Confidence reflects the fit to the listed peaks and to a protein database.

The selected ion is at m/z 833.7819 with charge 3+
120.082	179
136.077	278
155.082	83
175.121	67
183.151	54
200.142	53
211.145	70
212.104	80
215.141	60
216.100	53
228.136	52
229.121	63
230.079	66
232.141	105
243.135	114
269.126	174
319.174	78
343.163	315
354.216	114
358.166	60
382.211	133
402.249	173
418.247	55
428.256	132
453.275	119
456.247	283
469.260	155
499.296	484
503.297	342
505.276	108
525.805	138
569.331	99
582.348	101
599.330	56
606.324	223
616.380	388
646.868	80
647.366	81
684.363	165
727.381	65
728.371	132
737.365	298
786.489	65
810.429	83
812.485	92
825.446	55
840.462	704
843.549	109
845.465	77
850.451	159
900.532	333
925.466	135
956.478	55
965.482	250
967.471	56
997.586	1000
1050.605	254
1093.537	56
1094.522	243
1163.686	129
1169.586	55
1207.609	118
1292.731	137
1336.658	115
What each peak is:
y1 175.121
y2 232.141
y9 1094.522
y10 1207.609
b3 428.256
b9 1050.605
b9^2 525.805
b12 1292.731
b12^2 646.868
b15-H2O^2 825.446
Y immonium 136.077
b12^2 13C 647.366
Ranking:
1) [Carbamidomethyl]-IKERPALNAQGGIYVINPEM[Oxidation]GR [unlikely]
2) IKE[Carbamidomethyl]RPALNAQGGIYVINPEM[Oxidation]GR [unlikely]
3) IK[Carbamidomethyl]ERPALNAQGGIYVINPEM[Oxidation]GR [unlikely]
Positional isomers that this scan does not fully resolve.

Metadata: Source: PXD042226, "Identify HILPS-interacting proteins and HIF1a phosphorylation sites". Organism: Homo sapiens. Recorded for this sample: material: RNA pull-down eluate; treatment: bait: biotinylated antisense HILPS RNA (control). The protease used was trypsin. Data were collected with HCD fragmentation on Q Exactive.